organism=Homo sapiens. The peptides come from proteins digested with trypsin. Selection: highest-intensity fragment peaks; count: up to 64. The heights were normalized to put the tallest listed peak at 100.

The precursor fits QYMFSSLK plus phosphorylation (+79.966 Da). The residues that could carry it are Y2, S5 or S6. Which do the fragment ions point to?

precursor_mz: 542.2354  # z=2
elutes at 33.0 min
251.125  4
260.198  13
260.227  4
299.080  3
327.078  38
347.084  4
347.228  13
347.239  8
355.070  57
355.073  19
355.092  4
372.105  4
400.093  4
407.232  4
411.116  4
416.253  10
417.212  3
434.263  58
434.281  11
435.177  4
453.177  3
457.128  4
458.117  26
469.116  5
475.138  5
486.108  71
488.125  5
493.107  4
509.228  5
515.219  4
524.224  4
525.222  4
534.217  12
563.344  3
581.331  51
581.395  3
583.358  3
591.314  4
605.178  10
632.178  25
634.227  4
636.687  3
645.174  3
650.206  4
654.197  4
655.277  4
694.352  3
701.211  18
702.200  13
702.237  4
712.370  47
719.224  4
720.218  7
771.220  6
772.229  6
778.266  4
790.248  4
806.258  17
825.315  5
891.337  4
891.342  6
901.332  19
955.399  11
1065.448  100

Result: site Y2, QY(ph)MFSSLK. When tested against y4 at 434.263, y5 at 581.331 and y6 at 712.370, the placement at Y2 holds and the placement at S5 does not. With the modification on Y2 there is a fit to y4 at 434.263, y5 at 581.331 and y6 at 712.370; with it on S6 there is not.

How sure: 0.99
Fragment assignments: 260.20 is y2, 347.23 is y3, 434.26 is y4, 581.33 is y5, 712.37 is y6, 955.40 is y7, 650.21 is b4, 416.25 is y4-H2O, 694.35 is y6-H2O, 355.07 is b2-NH3, 486.11 is b3-NH3, 719.22 is b5-H2O, 720.22 is b5-NH3, 806.26 is b6-H2O, 475.14 is a3